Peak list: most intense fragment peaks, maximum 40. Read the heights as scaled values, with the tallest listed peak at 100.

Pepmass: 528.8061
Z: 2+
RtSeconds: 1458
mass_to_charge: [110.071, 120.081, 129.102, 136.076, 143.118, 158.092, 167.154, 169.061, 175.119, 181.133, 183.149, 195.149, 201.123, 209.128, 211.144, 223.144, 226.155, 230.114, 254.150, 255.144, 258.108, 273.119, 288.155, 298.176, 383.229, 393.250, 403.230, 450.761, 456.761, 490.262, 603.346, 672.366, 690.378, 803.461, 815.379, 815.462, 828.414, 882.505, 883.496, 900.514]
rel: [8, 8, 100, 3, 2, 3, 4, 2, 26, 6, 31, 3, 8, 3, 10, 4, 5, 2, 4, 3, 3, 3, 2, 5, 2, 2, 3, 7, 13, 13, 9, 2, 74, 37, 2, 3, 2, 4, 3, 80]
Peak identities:
- 175.119: y1
- 403.230: y3
- 490.262: y4
- 603.346: y5
- 690.378: y6
- 803.461: y7
- 900.514: y8
- 450.761: y8^2
- 254.150: b2
- 158.092: y1-17
- 273.119: y2-17
- 672.366: y6-18
- 883.496: y8-17
- 129.102: a1
- 226.155: a2
- 183.149: int PI-28
- 201.123: int IS
- 211.144: int PI
- 288.155: int SLS
- 298.176: int PIS
Putative IDs:
- [Carbamidomethyl]-VPISLSIDR - 0.85
Theoretical neutral mass: 1055.5975 Da | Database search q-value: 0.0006 | From protein: BPI fold-containing family B member 1 (BPIFB1, Q8TDL5)

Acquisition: Origin (species): Homo sapiens. Recorded for this sample: material: sputum. The proteins underwent trypsin digestion. MS/MS acquired on Q Exactive HF.